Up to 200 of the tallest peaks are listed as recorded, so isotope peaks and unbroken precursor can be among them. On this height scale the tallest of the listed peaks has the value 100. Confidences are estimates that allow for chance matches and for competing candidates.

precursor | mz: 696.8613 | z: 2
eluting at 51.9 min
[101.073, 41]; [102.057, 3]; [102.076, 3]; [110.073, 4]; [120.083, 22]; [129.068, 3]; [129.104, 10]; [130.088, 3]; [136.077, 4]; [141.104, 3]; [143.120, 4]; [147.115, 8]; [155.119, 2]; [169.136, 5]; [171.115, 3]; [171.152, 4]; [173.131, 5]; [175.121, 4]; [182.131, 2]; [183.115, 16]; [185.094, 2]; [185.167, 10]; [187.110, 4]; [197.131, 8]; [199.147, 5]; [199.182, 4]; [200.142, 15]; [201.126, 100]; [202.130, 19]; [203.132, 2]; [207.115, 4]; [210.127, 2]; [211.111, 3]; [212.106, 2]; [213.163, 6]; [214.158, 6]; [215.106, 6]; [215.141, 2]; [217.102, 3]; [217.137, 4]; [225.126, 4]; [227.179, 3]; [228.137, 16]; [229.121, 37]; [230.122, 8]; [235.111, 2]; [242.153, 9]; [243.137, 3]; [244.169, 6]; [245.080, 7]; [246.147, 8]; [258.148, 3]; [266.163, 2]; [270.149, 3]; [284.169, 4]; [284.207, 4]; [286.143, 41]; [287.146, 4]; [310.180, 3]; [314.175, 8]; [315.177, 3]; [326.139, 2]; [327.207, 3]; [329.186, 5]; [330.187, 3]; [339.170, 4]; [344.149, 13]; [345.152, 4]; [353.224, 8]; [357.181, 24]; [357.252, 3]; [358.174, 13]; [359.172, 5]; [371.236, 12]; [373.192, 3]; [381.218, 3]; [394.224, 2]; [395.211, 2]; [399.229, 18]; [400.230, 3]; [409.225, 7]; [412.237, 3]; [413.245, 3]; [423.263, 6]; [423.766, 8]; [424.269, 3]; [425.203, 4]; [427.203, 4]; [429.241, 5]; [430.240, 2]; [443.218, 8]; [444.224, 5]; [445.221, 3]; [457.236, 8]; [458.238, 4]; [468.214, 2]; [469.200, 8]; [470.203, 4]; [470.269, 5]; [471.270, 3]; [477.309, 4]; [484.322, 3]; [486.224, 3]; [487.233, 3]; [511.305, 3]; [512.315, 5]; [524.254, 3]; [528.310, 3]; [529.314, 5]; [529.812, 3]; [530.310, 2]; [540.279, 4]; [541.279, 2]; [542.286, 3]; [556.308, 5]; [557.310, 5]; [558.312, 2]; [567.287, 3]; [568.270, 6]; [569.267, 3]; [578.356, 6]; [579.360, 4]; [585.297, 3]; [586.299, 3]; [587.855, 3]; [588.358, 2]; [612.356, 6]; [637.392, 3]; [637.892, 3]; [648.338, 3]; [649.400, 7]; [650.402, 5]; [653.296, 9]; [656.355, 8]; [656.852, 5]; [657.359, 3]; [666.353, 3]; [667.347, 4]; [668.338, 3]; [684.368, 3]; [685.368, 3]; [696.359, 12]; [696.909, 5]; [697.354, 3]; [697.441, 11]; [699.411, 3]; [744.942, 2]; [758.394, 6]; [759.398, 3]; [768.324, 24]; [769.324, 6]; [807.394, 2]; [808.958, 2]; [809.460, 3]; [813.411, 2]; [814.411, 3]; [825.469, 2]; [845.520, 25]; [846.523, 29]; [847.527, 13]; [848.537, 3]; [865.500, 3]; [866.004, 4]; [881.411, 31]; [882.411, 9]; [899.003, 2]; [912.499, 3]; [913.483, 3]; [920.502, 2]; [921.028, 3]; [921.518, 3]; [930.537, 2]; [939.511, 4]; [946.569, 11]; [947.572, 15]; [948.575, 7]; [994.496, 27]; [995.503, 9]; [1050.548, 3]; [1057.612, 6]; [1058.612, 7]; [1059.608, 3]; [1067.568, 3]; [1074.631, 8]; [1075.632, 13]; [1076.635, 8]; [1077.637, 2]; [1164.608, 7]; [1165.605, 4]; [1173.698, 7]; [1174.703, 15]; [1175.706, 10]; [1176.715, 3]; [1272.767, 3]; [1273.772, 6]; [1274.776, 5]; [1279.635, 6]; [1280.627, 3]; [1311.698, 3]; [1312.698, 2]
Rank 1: IDGLLIDEDYAR (confidence 0.99)
Elemental formula: C61H97N15O22
Mass error: +10.6 ppm
Residues whose order the peaks leave open: Y10-A11
What each peak is: 175.121 -> y1+, 409.225 -> y3+, 524.254 -> y4+, 653.296 -> y5+, 768.324 -> y6+, 881.411 -> y7+, 994.496 -> y8+, 1164.608 -> y10+, 1279.635 -> y11+, 229.121 -> b2+, 286.143 -> b3+, 399.229 -> b4+, 512.315 -> b5+, 211.111 -> b2-H2O+, 381.218 -> b4-H2O+, 201.126 -> a2+, 258.148 -> a3+, 371.236 -> a4+, 484.322 -> a5+, 102.057 -> immonium E, 136.077 -> immonium Y, 202.130 -> a2+ iso1, 203.132 -> a2+ iso2, 230.122 -> b2+ iso1, 287.146 -> b3+ iso1, 400.230 -> b4+ iso1, 769.324 -> y6+ iso1, 882.411 -> y7+ iso1, 995.503 -> y8+ iso1, 1165.605 -> y10+ iso1
Another precursor seems to contribute: DLQLEDVVVQTPVATTTKK (3+, m/z 695.73): 147.115 -> y1+, 357.181 -> b3+, 470.269 -> b4+, 477.309 -> y4+, 578.356 -> y5+, 649.400 -> y6+, 813.411 -> b7+, 845.520 -> y8+, 946.569 -> y9+, 1074.631 -> y10+, 1173.698 -> y11+, 1272.767 -> y12+

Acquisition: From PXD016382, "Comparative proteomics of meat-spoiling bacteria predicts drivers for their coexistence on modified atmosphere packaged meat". Sample conditions: material: bacterial cells; medium: meat simulation medium; time: exponential growth phase. Digestion protease: trypsin. Mass spectrometer Q Exactive HF-X, fragmentation HCD.